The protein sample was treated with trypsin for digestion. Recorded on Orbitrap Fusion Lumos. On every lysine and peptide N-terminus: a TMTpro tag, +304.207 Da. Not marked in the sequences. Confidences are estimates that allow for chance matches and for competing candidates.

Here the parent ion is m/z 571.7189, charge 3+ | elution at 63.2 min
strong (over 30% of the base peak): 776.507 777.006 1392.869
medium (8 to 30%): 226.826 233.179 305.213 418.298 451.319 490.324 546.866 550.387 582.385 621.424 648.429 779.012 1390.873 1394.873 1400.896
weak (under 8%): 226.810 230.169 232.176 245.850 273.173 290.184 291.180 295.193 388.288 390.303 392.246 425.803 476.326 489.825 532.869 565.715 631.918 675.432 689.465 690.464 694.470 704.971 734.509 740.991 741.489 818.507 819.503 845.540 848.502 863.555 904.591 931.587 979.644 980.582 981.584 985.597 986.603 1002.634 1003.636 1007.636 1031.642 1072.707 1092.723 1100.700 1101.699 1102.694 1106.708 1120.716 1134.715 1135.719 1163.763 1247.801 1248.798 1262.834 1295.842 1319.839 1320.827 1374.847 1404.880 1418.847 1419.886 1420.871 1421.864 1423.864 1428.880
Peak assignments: 451.319 = y1 +K, 550.387 = y2 +V, 621.424 = y3 +A, 734.509 = y4 +L, 863.555 = y5 +E, 1295.842 = y6 +K, 648.429 = y6++, 418.298 = b1 +I, 425.803 = b2++ +K, 979.644 = b3 +E, 490.324 = b3++, 1092.723 = b4 +L, 546.866 = b4++, 1163.763 = b5 +A, 582.385 = b5++, 1262.834 = b6 +V, 631.918 = b6++, 845.540 = y5-H2O, 390.303 = a1, 565.715 = precursor-H2O+++, 675.432 = int(KEL), 305.213 = cleaved tag
Hits:
#1 IKELAVK (firm)
Molecular formula: C61[13C]21H144N12[15N]6O19
Theoretical neutral mass: 1712.1382 Da
Precursor mass error: -1.9 ppm
Matched intensity: 26%
Cleavages seen: 6 of 6
Measured neutral mass: 1712.135 Da
Order taken from the database: none